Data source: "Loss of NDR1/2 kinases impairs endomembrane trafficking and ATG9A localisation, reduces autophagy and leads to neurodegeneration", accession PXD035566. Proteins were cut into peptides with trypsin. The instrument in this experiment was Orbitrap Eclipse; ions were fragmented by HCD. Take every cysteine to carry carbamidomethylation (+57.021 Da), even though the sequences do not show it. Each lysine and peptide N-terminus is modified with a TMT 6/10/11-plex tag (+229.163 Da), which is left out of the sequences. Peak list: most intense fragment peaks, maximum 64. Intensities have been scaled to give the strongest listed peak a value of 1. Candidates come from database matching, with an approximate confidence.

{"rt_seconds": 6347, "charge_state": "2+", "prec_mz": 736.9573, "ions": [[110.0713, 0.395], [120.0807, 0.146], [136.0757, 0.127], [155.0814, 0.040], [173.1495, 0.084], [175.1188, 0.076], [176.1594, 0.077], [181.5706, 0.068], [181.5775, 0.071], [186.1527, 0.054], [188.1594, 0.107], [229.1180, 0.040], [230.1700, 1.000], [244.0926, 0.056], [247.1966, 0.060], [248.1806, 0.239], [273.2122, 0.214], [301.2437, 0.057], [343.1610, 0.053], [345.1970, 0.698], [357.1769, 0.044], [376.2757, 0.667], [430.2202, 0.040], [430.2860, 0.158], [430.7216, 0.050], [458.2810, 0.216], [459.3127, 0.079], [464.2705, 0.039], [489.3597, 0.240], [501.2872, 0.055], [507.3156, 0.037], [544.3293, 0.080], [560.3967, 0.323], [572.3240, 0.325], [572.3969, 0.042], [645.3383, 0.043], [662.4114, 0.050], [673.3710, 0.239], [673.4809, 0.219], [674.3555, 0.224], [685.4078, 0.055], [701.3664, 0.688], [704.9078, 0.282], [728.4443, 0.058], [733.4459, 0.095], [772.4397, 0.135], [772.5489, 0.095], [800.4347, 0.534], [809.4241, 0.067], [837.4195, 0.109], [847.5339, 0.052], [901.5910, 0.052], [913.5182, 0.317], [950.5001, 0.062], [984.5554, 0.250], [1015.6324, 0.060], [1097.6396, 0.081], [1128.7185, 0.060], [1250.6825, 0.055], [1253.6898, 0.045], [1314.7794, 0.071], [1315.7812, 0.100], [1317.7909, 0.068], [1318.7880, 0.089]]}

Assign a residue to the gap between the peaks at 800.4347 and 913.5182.
The interval measures 113.0835 and matches leucine or isoleucine (L/I), residue mass 113.0841.

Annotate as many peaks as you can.
mz,ion
376.2757,y1 +K
489.3597,y2 +I
560.3967,y3 +A
673.4809,y4 +I
772.5489,y5 +V
901.5910,y6 +E
1015.6324,y7 +N
1128.7185,y8 +L
345.1970,b1 +D
458.2810,b2 +L
572.3240,b3 +N
701.3664,b4 +E
800.4347,b5 +V
913.5182,b6 +I
984.5554,b7 +A
1097.6396,b8 +I
430.2860,a2
544.3293,a3
673.3710,a4
772.4397,a5
728.4443,parent-NH3^2
229.1180,internal-EV
244.0926,internal-NE
343.1610,internal-NEV
357.1769,internal-LNE
230.1700,intact tag

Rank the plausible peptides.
{"DLNEVIAIK": 0.99}

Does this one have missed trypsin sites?
Zero missed sites.

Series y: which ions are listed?
y1, y2, y3, y4, y5, y6, y7 and y8.

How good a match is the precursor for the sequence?
The m/z should be 736.9581 in theory, so the error is -1.0 ppm.

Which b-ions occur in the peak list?
b1, b2, b3, b4, b5, b6, b7 and b8.